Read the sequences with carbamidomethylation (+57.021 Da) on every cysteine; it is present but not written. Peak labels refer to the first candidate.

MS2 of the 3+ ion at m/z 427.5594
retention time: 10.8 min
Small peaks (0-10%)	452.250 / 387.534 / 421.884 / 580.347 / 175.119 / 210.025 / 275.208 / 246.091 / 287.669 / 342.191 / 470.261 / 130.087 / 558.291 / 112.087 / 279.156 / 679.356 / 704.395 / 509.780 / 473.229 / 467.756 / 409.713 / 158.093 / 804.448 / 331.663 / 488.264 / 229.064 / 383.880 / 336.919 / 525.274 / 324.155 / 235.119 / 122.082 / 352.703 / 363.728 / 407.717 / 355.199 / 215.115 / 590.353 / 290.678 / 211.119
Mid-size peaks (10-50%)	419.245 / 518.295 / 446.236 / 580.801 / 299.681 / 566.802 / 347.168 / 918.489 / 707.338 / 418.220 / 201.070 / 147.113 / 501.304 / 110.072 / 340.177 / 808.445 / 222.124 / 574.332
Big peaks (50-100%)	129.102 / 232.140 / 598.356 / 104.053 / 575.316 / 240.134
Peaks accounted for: 232.140 (y2), 104.053 (immonium M), 575.316 (y10++), 518.295 (y9++), 446.236 (y4), 566.802 (y10-NH3++), 347.168 (y3), 707.338 (b6), 418.220 (b7++), 110.072 (immonium H), 808.445 (y7), 574.332 (y5), 421.884 (precursor-NH3+++), 175.119 (y1), 246.091 (b2), 287.669 (y5++), 342.191 (int. NAR), 112.087 (immonium R-NH3), 279.156 (y5-NH3++), 509.780 (y9-NH3++), 473.229 (b4), 467.756 (b8++), 409.713 (b7-NH3++), 158.093 (y1-NH3), 229.064 (b2-NH3), 383.880 (y10+++), 525.274 (b9++), 235.119 (int. PH), 215.115 (y2-NH3)
Suggested sequence: MNARPHKVDGR
Estimated confidence: 99%
PTMs: none
Elemental formula: C52H89N21O15S
Monoisotopic mass: 1279.6568 Da
Error: -0.3 ppm
Intensity explained: 50%
Bonds covered: 8 of 10
Measured neutral mass: 1279.656 Da

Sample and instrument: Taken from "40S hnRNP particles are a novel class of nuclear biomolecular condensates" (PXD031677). The sample was taken from Homo sapiens. The digesting enzyme was trypsin.